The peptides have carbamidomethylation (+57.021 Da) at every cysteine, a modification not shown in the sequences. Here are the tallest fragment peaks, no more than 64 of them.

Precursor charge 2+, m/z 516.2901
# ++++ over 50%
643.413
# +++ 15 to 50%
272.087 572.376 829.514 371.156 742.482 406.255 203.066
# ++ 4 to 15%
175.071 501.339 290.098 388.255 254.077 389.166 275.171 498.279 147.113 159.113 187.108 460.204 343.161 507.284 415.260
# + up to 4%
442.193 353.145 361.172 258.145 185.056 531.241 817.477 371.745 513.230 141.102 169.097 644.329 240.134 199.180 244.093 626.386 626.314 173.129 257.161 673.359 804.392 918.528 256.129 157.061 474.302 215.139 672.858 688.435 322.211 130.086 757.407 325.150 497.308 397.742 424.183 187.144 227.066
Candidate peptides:
1. DSSVAALLQK - 0.99
PTMs: none; Theoretical neutral mass: 1030.5659 Da; Intensity explained: 88%; Cleavages seen: 8 of 9; Stretches of unproven order: D1-S2
Fragment annotation: 147.113 [y1]; 275.171 [y2]; 388.255 [y3]; 501.339 [y4]; 572.376 [y5]; 643.413 [y6]; 322.211 [y6++]; 742.482 [y7]; 371.745 [y7++]; 829.514 [y8]; 415.260 [y8++]; 203.066 [b2]; 290.098 [b3]; 389.166 [b4]; 460.204 [b5]; 531.241 [b6]; 644.329 [b7]; 757.407 [b8]; 130.086 [y1-NH3]; 257.161 [y2-H2O]; 258.145 [y2-NH3]; 626.386 [y6-NH3]; 406.255 [y8-H2O++]; 185.056 [b2-H2O]; 272.087 [b3-H2O]; 371.156 [b4-H2O]; 442.193 [b5-H2O]; 513.230 [b6-H2O]; 626.314 [b7-H2O]; 175.071 [a2]; 361.172 [a4]; 507.284 [prec-H2O++]; 159.113 [SV-CO internal]; 169.097 [SV-H2O internal]; 187.108 [SV internal]

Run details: Fragmentation mode: HCD. The peptides are synthetic standards.